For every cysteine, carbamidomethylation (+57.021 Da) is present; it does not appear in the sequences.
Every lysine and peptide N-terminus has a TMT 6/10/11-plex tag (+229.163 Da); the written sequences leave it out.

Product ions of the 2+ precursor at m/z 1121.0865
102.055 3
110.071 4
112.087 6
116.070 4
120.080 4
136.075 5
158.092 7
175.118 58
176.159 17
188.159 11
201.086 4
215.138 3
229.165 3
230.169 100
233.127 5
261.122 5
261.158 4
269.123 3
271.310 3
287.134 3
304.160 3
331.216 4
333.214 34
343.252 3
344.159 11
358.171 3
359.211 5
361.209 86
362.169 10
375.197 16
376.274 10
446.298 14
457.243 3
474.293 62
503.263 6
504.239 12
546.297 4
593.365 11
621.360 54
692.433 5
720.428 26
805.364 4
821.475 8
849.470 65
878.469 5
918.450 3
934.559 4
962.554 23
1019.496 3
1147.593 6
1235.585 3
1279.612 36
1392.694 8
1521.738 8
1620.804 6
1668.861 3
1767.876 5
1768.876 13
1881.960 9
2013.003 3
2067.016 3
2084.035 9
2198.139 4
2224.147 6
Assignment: MLFVEIPYTLATEEAER
How sure: very high
Mods: only the fixed ones; Elemental formula: C99[13C]4H162N21[15N]O31S; Precursor mass error: -0.8 ppm; Matched intensity: 84%; Organism: Nematostella vectensis; Neutral mass: 2240.158 Da
Matched peaks: 102.055 is imm. E, 112.087 is imm. R-NH3, 120.080 is imm. F, 136.075 is imm. Y, 158.092 is y1-NH3, 175.118 is y1, 201.086 is EA internal, 215.138 is TL internal, 230.169 is cleaved tag, 233.127 is PY-CO internal, 261.122 is PY internal, 261.158 is LF internal, 287.134 is y2-NH3, 304.160 is y2, 333.214 is a1, 344.159 is PYT-H2O internal, 358.171 is y3-NH3, 361.209 is b1, 362.169 is PYT internal, 375.197 is y3, 446.298 is a2, 474.293 is b2, 504.239 is y4, 593.365 is a3, 621.360 is b3, 692.433 is a4, 720.428 is b4, 805.364 is y7, 821.475 is a5, 849.470 is b5, 918.450 is y8, 934.559 is a6, 962.554 is b6, 1019.496 is y9, 1279.612 is y11, 1392.694 is y12, 1521.738 is y13, 1620.804 is y14, 1767.876 is y15

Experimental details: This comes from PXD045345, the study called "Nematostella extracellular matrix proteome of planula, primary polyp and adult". Organism of origin: Nematostella vectensis. Experimental condition: material: decellularized mesoglea (extracellular matrix). Digest: trypsin. Which instrument? Q Exactive.